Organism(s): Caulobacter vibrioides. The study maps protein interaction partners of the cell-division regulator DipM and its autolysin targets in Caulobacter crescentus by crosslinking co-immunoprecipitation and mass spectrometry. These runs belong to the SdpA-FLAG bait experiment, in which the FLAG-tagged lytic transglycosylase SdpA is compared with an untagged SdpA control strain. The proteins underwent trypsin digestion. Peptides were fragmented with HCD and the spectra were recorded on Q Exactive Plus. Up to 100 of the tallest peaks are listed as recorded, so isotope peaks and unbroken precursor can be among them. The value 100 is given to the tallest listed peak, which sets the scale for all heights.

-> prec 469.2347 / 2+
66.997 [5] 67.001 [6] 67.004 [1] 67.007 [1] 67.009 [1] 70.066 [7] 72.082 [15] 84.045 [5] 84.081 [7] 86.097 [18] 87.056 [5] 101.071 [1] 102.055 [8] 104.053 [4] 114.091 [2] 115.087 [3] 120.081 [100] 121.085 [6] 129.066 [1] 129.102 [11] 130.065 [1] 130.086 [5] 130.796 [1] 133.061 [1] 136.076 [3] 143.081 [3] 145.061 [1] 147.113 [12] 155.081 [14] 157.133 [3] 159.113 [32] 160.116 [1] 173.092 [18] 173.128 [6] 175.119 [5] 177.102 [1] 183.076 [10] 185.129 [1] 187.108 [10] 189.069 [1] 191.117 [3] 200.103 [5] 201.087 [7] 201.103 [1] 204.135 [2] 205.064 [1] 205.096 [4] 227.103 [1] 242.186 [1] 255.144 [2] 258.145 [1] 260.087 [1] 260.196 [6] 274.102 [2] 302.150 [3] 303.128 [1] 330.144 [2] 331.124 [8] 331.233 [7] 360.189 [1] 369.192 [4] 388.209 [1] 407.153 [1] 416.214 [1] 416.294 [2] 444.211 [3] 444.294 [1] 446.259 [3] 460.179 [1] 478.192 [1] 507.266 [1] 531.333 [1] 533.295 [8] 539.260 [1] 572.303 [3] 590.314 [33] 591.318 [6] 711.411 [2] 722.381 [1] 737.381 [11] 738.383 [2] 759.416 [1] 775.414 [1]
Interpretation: EAFGSDALK (prob. 0.99)
Formula: C41H64N10O15; Monoisotopic mass: 936.4553 Da; Precursor mass error: -0.4 ppm; Explained intensity: 66%; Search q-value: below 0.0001; Source protein: Ribonuclease D (rnd, A0A0H3CAA2); Species: Caulobacter vibrioides; Neutral mass: 936.455 Da; Order not shown by the fragments: E1-A2
Explained peaks:
147.113  y1 +K
260.196  y2 +L
331.233  y3 +A
446.259  y4 +D
533.295  y5 +S
590.314  y6 +G
737.381  y7 +F
369.192  y7++
201.087  b2 +EA
129.102  y1-H2O
130.086  y1-NH3
242.186  y2-H2O
258.145  y5-H2O++
572.303  y6-H2O
360.189  y7-H2O++
183.076  b2-H2O
330.144  b3-H2O
102.055  a1
173.092  a2
145.061  GS internal
157.133  AL-CO internal
177.102  FG-CO internal
185.129  AL internal
205.096  FG internal
260.087  GSD internal
274.102  SDA internal
331.124  GSDA internal
407.153  FGSD internal
84.045  imm. E-H2O
84.081  imm. K-NH3
86.097  imm. L/I
120.081  imm. F
121.085  imm. F isotope
591.318  y6 isotope
738.383  y7 isotope